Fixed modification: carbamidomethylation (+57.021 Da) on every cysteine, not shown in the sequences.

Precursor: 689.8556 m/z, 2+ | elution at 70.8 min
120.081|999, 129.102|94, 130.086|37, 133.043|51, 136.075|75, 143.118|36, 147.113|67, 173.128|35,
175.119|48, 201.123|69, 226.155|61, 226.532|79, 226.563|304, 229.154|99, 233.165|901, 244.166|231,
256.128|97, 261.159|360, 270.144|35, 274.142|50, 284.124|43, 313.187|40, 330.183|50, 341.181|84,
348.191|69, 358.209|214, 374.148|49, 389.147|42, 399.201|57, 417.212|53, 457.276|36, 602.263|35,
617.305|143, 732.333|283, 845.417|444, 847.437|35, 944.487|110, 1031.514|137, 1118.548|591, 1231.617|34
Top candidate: FLSSVLDCVNPK
Match confidence: 99%
Competing matches: none found
Modified residues: only the fixed ones
Calculated monoisotopic mass: 1377.6962 Da
Cleavages seen: 10 of 11
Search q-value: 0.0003
Source protein: Glucose-6-phosphate isomerase (pgi, A0ABX5QRV3)
Position in protein: 118-129
Protein's organism: Fervidobacterium changbaicum
Peak identities: 147.113 is y1+; 244.166 is y2+; 358.209 is y3+; 457.276 is y4+; 617.305 is y5+; 732.333 is y6+; 845.417 is y7+; 944.487 is y8+; 1031.514 is y9+; 1118.548 is y10+; 261.159 is b2+; 348.191 is b3+; 129.102 is y1-H2O+; 130.086 is y1-NH3+; 226.155 is y2-H2O+; 341.181 is y3-NH3+; 330.183 is b3-H2O+; 417.212 is b4-H2O+; 233.165 is a2+; 173.128 is internal LS-CO; 201.123 is internal LS; 256.128 is internal SSV-H2O; 274.142 is internal SSV; 374.148 is internal CVN; 389.147 is internal LDC; 120.081 is immonium F; 133.043 is immonium C(cam)

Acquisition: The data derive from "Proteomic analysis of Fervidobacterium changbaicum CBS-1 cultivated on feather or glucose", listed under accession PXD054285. The sample under study is from Fervidobacterium changbaicum. Sample conditions: strain: CBS-1; genome: CP026721. The enzyme used for digestion was trypsin. MS/MS acquired on Orbitrap Exploris 480.